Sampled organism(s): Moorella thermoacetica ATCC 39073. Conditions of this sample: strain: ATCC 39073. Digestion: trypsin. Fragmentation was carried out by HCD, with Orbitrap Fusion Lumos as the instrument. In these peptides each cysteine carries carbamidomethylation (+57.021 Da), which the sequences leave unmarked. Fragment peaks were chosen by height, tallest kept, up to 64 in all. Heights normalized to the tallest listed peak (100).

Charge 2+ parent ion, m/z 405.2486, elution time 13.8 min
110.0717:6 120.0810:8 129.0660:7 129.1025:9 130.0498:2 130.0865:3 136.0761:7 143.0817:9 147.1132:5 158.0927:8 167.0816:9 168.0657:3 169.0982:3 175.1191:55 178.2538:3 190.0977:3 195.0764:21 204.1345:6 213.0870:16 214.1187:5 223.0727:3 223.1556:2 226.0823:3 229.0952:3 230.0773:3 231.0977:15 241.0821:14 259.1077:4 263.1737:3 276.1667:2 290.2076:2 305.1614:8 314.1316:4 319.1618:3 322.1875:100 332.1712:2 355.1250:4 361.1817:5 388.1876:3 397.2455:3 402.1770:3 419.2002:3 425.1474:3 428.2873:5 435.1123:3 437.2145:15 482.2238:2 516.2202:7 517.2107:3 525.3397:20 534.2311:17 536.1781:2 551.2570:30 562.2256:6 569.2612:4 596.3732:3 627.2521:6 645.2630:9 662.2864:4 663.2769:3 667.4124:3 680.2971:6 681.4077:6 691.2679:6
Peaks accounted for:
y1 +K	147.11
y4 +PIA	428.29
y5 +P	525.34
y5²⁺	263.17
y6 +A	596.37
y7 +A	667.41
b2 +AA	143.08
b3 +A	214.12
y1-H2O	129.10
y1-NH3	130.09
Likeliest peptide: AAAAPPIAK
How sure: fair
Could also be: -
Measured neutral mass: 808.483 Da